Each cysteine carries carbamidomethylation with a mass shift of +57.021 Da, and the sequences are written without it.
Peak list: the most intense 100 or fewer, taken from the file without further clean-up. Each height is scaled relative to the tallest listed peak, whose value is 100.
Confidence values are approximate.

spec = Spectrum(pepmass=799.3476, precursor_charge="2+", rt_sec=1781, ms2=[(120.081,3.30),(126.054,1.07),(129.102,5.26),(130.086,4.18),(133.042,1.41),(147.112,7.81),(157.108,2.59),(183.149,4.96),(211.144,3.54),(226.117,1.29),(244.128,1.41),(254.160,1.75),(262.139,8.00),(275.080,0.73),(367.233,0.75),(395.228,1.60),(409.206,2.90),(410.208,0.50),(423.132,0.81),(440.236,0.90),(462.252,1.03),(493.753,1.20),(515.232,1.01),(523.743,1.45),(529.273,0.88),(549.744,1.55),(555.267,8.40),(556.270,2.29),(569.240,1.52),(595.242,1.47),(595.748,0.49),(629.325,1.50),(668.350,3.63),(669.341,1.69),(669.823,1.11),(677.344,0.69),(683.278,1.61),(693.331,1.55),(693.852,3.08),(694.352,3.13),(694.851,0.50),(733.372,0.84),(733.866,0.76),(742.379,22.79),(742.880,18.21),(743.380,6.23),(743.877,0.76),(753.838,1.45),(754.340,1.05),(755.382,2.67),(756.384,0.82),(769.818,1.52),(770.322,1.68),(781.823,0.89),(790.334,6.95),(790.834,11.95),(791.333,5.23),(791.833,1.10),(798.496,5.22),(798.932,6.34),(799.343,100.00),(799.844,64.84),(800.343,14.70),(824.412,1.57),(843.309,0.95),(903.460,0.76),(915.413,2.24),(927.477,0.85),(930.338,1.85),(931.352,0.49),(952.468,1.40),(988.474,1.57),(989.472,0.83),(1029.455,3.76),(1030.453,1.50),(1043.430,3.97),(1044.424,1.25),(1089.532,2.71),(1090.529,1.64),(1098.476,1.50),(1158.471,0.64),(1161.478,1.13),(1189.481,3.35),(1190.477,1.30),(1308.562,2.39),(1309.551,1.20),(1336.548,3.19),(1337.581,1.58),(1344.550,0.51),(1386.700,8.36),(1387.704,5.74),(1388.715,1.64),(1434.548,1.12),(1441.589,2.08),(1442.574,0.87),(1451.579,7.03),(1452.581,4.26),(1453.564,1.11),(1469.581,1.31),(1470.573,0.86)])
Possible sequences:
1. RPWDISCNCFDK 99%
PTMs: only the fixed ones
Theoretical neutral mass: 1596.6813 Da
Precursor mass error: -0.4 ppm
Bonds covered: 11 of 11
Species: Nezara viridula
Residues whose order the peaks leave open: none
Marked peaks: 799.343 = precursor++, 799.844 = precursor++ iso1, 800.343 = precursor++ iso2, 790.834 = precursor-NH3++, 555.267 = b4+, 262.139 = y2+, 147.112 = y1+, 1451.579 = b11+, 790.334 = precursor-H2O++, 129.102 = y1-H2O+, 791.333 = precursor-NH3++ iso1, 1452.581 = b11+ iso1, 130.086 = y1-NH3+, 1043.430 = y8+, 1029.455 = b8+, 668.350 = b5+, 1189.481 = b9+, 120.081 = immonium F, 1336.548 = b10+, 409.206 = y3+, 755.382 = b6+, 1308.562 = a10+, 556.270 = b4+ iso1, 915.413 = b7+, 1441.589 = y11+, 930.338 = y7+, 254.160 = b2+, 683.278 = y5+, 569.240 = y4+, 1030.453 = b8+ iso1, 595.242 = b9++, 244.128 = y2-H2O+, 133.042 = immonium C(cam), 1190.477 = b9+ iso1, 1434.548 = b11-NH3+, 791.833 = precursor-NH3++ iso2, 515.232 = b8++, 843.309 = y6+, 440.236 = b3+, 756.384 = b6+ iso1, 423.132 = internal-CFD, 275.080 = internal-CN, 1158.471 = y9+, 1344.550 = y10+, 410.208 = y3+ iso1, 595.748 = b9++ iso1
Probably mixed in: IPPSIHQFSQSLDK [z=2] - 211.144 = b2+, 395.228 = b4+, 462.252 = y4+, 677.344 = y6+, 824.412 = y7+, 952.468 = y8+, 1089.532 = y9+, 1386.700 = y12+

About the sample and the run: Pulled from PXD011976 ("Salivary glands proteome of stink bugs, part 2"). Origin (species): Nezara viridula. Sample conditions: material: salivary glands; sex and stage: mature female; extract: soluble protein extract, trypsin digest. The digest was prepared with trypsin. Source instrument: Q Exactive Plus.